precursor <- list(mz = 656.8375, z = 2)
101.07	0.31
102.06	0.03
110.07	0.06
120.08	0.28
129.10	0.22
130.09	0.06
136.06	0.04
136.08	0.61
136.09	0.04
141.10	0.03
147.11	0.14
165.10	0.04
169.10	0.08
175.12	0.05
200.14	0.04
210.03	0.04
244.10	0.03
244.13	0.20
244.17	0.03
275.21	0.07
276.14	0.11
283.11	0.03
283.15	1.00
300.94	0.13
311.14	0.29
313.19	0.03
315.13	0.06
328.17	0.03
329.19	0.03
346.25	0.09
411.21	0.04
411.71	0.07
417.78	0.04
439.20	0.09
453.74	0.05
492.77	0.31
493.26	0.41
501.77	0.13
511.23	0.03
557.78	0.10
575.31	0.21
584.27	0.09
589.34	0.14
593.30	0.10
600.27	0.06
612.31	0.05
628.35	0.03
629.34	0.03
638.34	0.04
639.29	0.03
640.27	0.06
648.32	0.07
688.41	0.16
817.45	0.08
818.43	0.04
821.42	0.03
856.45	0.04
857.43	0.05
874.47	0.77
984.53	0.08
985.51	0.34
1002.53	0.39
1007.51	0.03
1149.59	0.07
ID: YFQGEVNEAKK, very high
Monoisotopic mass: 1311.6459 Da
Error: +11.1 ppm
Measured neutral mass: 1311.660 Da
What each peak is:
101.07,immonium Q
102.06,immonium E
120.08,immonium F
129.10,y1-H2O
130.09,y1-NH3
136.08,immonium Y
147.11,y1
200.14,int. AK
275.21,y2
276.14,int. FQ
283.15,a2
311.14,b2
315.13,int. QGE
329.19,int. EAK
346.25,y3
439.20,b3
492.77,y9-H2O++
493.26,y9-NH3++
501.77,y9++
575.31,y10++
589.34,y5
648.32,p-NH3++
688.41,y6
817.45,y7
874.47,y8
984.53,y9-H2O
985.51,y9-NH3
1002.53,y9

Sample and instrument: The sample: material: bacterial cells; medium: meat simulation medium; time: exponential growth phase. The protease here was trypsin. The spectra come from Q Exactive HF-X, and fragmentation was by HCD.